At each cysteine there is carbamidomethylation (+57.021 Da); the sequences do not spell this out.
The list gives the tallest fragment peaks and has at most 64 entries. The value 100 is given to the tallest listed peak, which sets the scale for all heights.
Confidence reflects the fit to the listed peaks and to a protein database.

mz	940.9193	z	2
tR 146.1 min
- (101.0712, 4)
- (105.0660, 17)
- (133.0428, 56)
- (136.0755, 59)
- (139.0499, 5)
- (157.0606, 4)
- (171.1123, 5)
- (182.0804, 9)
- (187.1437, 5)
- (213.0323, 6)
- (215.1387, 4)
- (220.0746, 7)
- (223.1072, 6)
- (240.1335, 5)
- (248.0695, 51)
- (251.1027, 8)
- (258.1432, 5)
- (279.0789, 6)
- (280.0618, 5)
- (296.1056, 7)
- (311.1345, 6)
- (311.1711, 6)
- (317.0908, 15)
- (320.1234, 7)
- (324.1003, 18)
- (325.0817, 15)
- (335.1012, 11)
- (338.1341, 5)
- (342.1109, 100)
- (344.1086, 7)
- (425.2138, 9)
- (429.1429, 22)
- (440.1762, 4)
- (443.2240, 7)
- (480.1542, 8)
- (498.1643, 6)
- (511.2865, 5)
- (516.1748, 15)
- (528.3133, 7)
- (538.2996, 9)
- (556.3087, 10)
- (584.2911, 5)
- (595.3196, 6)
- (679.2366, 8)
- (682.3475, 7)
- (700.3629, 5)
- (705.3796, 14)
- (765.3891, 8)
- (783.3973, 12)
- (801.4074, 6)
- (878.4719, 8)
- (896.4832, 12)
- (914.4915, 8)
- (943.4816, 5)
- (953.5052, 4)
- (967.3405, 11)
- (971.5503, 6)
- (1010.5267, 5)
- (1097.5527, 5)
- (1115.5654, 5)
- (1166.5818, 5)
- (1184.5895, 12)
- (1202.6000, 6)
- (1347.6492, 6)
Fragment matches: y1 (182.0804), y2 (342.1109), y3 (429.1429), y4 (516.1748), y5 (679.2366), y9 (967.3405), b2 (171.1123), b3 (258.1432), b6 (443.2240), b7 (556.3087), b9 (700.3629), b10 (801.4074), b11 (914.4915), b14 (1115.5654), b15 (1202.6000), y2-H2O (324.1003), y4-H2O (498.1643), b3-H2O (240.1335), b4-H2O (311.1711), b6-H2O (425.2138), b7-H2O (538.2996), b8-H2O (595.3196), b9-H2O (682.3475), b10-H2O (783.3973), b11-H2O (896.4832), b12-H2O (953.5052), b13-H2O (1010.5267), b14-H2O (1097.5527), b15-H2O (1184.5895), b16-H2O (1347.6492), a7 (528.3133), internal-TL-CO (187.1437), internal-TL (215.1387), internal-SC-CO (220.0746), internal-SY-CO (223.1072), internal-SC (248.0695), internal-SY (251.1027), internal-SSC-H2O (317.0908), internal-SSY-H2O (320.1234), internal-SSC (335.1012), internal-SSY (338.1341), imm. C(cam) (133.0428), imm. Y (136.0755)
Candidates, best first:
- LGSAGGLGSTLGGSSYSSCY, secure, 99%
PTMs: only the fixed ones
Monoisotopic mass: 1879.8258 Da
Explained intensity: 80%
Bonds covered: 13 of 19
Protein: Keratin, type I cytoskeletal 17 (KRT17, Q04695)
Protein positions: 42-61
Organism: Homo sapiens
Neutral mass: 1879.824 Da
Residues the ladder does not order: L1-G2, A4-G6, G8-S9, G12-S14

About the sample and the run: The sample analysed here came from Homo sapiens. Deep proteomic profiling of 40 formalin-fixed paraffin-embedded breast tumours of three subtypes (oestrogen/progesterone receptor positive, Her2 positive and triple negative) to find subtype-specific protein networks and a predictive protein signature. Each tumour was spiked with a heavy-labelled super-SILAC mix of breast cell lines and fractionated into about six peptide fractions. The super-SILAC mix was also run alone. The sample: material: breast tumour tissue (FFPE) spiked with super-SILAC mix. Acquired with HCD fragmentation.